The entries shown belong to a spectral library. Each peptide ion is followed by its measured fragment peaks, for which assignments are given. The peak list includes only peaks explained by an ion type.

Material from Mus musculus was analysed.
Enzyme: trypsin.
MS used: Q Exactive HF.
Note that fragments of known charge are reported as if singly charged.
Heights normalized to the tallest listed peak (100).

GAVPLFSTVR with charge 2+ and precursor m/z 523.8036
169.134 = 11 <int(VP-CO)>
175.119 = 7 <y1>
183.149 = 18 <int(PL-CO)>
189.087 = 1 <int(ST)>
197.129 = 1 <int(VP)>
211.144 = 10 <int(PL)>
228.134 = 4 <b3>
274.187 = 1 <y2>
358.211 = 2 <y3-NH3>
375.235 = 1 <y3>
459.774 = 1 <y8²⁺>
462.267 = 8 <y4>
609.336 = 41 <y5>
722.419 = 16 <y6>
801.454 = 1 <y7-H2O>
819.472 = 100 <y7>
Chance of being right: 99%

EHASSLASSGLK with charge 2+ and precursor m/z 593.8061
147.113 = 16 <y1>
249.098 = 79 <b2-H2O>
260.197 = 19 <y2>
267.109 = 62 <b2>
320.135 = 8 <b3-H2O>
338.147 = 31 <b3>
491.283 = 13 <y5>
562.321 = 10 <y6>
762.439 = 10 <y8>
849.471 = 44 <y9>
920.507 = 100 <y10>
Chance of being right: 99%

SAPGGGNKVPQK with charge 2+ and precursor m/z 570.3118
147.113 = 3 <y1>
155.082 = 2 <int(PG)>
159.077 = 2 <b2>
226.119 = 4 <int(PQ)>
269.125 = 1 <int(PGGG)>
372.225 = 21 <y3>
471.294 = 1 <y4>
511.264 = 4 <int(PGGGNK)>
768.404 = 1 <b9>
884.496 = 14 <y9>
964.527 = 4 <y10-NH3>
981.550 = 100 <y10>
1052.588 = 4 <y11>
1139.626 = 10 <precursor>
Chance of being right: 99%

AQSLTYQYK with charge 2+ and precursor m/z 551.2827
147.113 = 13 <y1>
172.108 = 2 <a2>
173.128 = 6 <int(SL-CO)>
183.077 = 28 <b2-NH3>
200.103 = 36 <b2>
201.123 = 5 <int(SL)>
215.138 = 2 <int(LT)>
237.124 = 2 <int(TY-CO)>
265.118 = 5 <int(TY)>
269.125 = 9 <b3-H2O>
284.160 = 4 <int(SLT-H2O)>
287.135 = 8 <b3>
292.129 = 7 <int(YQ)>
302.171 = 6 <int(SLT)>
310.176 = 17 <y2>
393.177 = 5 <int(TYQ)>
420.224 = 7 <y3-H2O>
421.208 = 8 <y3-NH3>
438.235 = 11 <y3>
442.729 = 4 <y7-H2O²⁺>
601.298 = 20 <y4>
702.345 = 33 <y5>
815.430 = 18 <y6>
902.462 = 100 <y7>
1012.512 = 15 <y8-H2O>
1013.495 = 13 <y8-NH3>
Chance of being right: 99%